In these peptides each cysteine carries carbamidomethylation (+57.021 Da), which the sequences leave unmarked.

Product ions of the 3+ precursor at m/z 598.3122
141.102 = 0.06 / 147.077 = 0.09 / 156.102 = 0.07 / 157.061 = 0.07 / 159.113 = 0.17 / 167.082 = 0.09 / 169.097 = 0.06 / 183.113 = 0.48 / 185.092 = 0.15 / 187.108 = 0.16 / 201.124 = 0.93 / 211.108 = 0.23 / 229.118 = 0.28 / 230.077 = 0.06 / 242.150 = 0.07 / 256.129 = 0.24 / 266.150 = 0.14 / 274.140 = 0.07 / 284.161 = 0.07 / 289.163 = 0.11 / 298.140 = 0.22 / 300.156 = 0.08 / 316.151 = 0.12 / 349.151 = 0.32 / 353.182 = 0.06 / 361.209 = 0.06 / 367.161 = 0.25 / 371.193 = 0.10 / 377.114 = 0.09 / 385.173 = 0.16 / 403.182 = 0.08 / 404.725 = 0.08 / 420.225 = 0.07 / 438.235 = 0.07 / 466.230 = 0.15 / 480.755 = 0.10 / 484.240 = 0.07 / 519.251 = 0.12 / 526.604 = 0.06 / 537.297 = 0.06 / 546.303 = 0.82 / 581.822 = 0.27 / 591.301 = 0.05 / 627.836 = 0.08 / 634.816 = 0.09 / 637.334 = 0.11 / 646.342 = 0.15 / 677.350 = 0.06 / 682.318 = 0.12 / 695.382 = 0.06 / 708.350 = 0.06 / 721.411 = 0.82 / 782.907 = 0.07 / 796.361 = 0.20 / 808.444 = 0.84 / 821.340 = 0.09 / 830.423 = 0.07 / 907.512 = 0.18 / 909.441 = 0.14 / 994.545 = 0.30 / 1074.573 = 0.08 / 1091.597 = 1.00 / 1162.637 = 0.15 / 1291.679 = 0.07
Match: EVSSVEAPSVSPARHQL (confidence 99%)
PTMs: none; Precursor mass error: +1.8 ppm; Cleavages seen: 10 of 16; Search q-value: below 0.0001; Protein match: Low-density lipoprotein receptor-related protein 12 (Lrp12, Q8BUJ9); Location: 709-725; Order not fixed by the main ion series: E1-V2, P12-L17
Fragment assignments:
m/z 721.41: y6
m/z 361.21: y6 2+
m/z 808.44: y7
m/z 404.73: y7 2+
m/z 907.51: y8
m/z 994.55: y9
m/z 1091.60: y10
m/z 546.30: y10 2+
m/z 1162.64: y11
m/z 581.82: y11 2+
m/z 1291.68: y12
m/z 646.34: y12 2+
m/z 782.91: y15 2+
m/z 229.12: b2
m/z 316.15: b3
m/z 403.18: b4
m/z 242.15: y2-H2O
m/z 1074.57: y10-NH3
m/z 537.30: y10-H2O 2+
m/z 637.33: y12-H2O 2+
m/z 211.11: b2-H2O
m/z 298.14: b3-H2O
m/z 385.17: b4-H2O
m/z 484.24: b5-H2O
m/z 201.12: a2
m/z 141.10: AP-CO internal
m/z 159.11: VS-CO internal
m/z 167.08: PS-H2O internal
m/z 169.10: AP internal
m/z 185.09: PS internal
m/z 187.11: VS internal
m/z 256.13: APS internal
m/z 266.15: PSV-H2O internal
m/z 274.14: VSS internal
m/z 284.16: PSV internal
m/z 300.16: VEA internal
m/z 371.19: PSVS internal

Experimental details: The workflow contained no protease digestion step. Source instrument: Q Exactive.